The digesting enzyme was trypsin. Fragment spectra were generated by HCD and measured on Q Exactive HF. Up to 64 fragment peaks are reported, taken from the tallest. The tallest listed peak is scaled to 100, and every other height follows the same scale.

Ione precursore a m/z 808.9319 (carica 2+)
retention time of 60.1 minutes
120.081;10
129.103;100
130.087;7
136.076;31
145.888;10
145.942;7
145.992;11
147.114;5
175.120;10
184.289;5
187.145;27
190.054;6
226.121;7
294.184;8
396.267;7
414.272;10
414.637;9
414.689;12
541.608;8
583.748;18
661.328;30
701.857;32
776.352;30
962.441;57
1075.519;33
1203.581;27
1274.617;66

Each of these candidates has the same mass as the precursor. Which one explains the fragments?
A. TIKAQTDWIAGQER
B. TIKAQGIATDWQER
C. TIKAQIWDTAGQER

The peptide is TIKAQIWDTAGQER (C). Matched b and y ions by option: 6 for A, 6 for B and 9 for C.

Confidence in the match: secure, 99%
Marked peaks: 1274.617: y11, 962.441: y8, 1075.519: y9, 701.857: y12++, 776.352: y7, 661.328: y6, 1203.581: y10, 187.145: a2, 175.120: y1, 414.272: b4, 396.267: b4-H2O